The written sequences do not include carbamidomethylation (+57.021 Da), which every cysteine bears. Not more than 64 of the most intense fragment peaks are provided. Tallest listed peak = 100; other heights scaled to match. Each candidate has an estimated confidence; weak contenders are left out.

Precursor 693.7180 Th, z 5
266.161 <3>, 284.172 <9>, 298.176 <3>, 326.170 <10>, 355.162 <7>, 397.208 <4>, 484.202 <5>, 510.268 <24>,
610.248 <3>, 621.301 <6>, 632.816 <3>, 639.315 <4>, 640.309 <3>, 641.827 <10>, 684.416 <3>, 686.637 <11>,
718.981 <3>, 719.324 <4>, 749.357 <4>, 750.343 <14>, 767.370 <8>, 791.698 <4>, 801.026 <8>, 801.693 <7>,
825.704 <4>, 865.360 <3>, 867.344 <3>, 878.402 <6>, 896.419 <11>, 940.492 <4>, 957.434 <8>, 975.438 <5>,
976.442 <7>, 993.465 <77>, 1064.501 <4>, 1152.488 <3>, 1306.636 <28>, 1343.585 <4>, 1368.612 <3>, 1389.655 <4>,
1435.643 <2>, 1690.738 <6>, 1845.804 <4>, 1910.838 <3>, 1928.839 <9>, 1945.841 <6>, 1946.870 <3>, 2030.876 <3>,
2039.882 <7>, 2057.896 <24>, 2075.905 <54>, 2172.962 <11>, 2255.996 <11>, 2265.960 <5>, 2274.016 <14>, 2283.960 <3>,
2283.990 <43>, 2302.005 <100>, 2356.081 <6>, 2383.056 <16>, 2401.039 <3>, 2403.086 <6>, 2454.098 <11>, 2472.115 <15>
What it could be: {"EVEHDEQPHIEHVEHTEPEVAPEQEPEHK": 0.99}
Theoretical neutral mass: 3463.5553 Da; Bonds covered: 15 of 28; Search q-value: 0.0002; Organism: Sordaria macrospora; Neutral mass: 3463.554 Da; Order taken from the database: E1-D5, E6-Q7, P8-E11, H12-H15, P26-E27, H28-K29
Annotated peaks:
266.161 <3> <y2-H2O>, 284.172 <9> <y2>, 298.176 <3> <none>, 326.170 <10> <int(PEV)>, 355.162 <7> <int(EQP)>, 397.208 <4> <int(PEVA)>, 484.202 <5> <int(PEQE)>, 510.268 <24> <y4>,
610.248 <3> <b5>, 621.301 <6> <y5-H2O>, 632.816 <3> <none>, 639.315 <4> <y5>, 640.309 <3> <none>, 641.827 <10> <none>, 684.416 <3> <none>, 686.637 <11> <none>,
718.981 <3> <none>, 719.324 <4> <none>, 749.357 <4> <y6-H2O>, 750.343 <14> <y6-NH3>, 767.370 <8> <y6>, 791.698 <4> <none>, 801.026 <8> <b20³⁺>, 801.693 <7> <none>,
825.704 <4> <none>, 865.360 <3> <none>, 867.344 <3> <b7>, 878.402 <6> <y7-H2O>, 896.419 <11> <y7>, 940.492 <4> <none>, 957.434 <8> <none>, 975.438 <5> <none>,
976.442 <7> <y8-NH3>, 993.465 <77> <y8>, 1064.501 <4> <y9>, 1152.488 <3> <none>, 1306.636 <28> <none>, 1343.585 <4> <b11>, 1368.612 <3> <none>, 1389.655 <4> <y12>,
1435.643 <2> <none>, 1690.738 <6> <b14-H2O>, 1845.804 <4> <b15>, 1910.838 <3> <none>, 1928.839 <9> <b16-H2O>, 1945.841 <6> <none>, 1946.870 <3> <b16>, 2030.876 <3> <none>,
2039.882 <7> <none>, 2057.896 <24> <b17-H2O>, 2075.905 <54> <b17>, 2172.962 <11> <b18>, 2255.996 <11> <none>, 2265.960 <5> <none>, 2274.016 <14> <a19>, 2283.960 <3> <none>,
2283.990 <43> <b19-H2O>, 2302.005 <100> <b19>, 2356.081 <6> <none>, 2383.056 <16> <b20-H2O>, 2401.039 <3> <none>, 2403.086 <6> <none>, 2454.098 <11> <b21-H2O>, 2472.115 <15> <b21>

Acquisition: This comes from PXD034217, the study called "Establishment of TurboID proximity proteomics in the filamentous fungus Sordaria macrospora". Sample: Sordaria macrospora. Proteolytic enzyme: trypsin. The experiment used Q Exactive HF as its mass spectrometer. Multiply charged fragments may be listed at their singly charged m/z, since the data were charge-deconvoluted.